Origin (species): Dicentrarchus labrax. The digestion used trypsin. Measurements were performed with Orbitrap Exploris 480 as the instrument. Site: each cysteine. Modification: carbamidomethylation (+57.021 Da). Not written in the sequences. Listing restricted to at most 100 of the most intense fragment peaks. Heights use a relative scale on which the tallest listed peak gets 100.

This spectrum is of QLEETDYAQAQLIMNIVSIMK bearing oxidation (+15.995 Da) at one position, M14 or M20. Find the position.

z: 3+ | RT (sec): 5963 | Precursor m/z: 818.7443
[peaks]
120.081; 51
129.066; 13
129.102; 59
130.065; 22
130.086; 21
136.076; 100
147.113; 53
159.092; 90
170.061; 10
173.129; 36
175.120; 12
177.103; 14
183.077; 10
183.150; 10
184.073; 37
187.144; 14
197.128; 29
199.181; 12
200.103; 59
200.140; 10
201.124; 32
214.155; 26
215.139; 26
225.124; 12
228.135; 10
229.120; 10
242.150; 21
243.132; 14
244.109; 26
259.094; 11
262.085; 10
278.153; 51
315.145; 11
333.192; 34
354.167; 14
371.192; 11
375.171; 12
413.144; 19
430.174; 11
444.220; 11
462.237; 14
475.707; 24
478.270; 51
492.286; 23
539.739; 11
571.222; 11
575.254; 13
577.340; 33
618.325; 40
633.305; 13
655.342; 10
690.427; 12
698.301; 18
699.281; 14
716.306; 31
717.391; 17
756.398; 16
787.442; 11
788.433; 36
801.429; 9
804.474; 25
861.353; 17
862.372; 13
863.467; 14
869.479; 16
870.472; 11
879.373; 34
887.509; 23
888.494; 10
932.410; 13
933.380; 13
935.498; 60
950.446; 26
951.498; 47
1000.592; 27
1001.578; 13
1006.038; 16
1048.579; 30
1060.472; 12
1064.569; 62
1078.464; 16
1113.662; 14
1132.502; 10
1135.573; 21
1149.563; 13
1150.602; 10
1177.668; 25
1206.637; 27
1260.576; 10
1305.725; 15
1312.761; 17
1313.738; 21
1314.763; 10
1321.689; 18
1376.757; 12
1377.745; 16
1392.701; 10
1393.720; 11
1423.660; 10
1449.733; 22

Modification site M14, peptide QLEETDYAQAQLIM[Oxidation]NIVSIMK. Supporting ion data: y2 at 278.153, y4 at 478.270 and y5 at 577.340. Fit: M14, not M20.

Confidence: secure, 99%
Fragment annotation:
147.11  y1
278.15  y2
478.27  y4
577.34  y5
690.43  y6
804.47  y7
951.50  y8
1177.67  y10
1305.73  y11
1376.76  y12
788.43  y14++
242.15  b2
371.19  b3
716.31  b6
879.37  b7
1078.46  b9
129.10  y1-H2O
130.09  y1-NH3
787.44  y7-NH3
1000.59  y9-CH4SO
1113.66  y10-CH4SO
1312.76  y12-CH4SO
225.12  b2-NH3
354.17  b3-NH3
698.30  b6-H2O
699.28  b6-NH3
861.35  b7-H2O
933.38  b8-NH3
214.16  a2
375.17  int IM[Oxidation]N
136.08  Y immonium
Probably mixed in: WGADGTIFAVGVEWK, charge 2, m/z 818.41; its peaks: b2 244.11, b3 315.15, y2 333.19, b4 430.17, y3 462.24, y5 618.33, y6 717.39, y8 935.50, y9 1048.58, y14 1449.73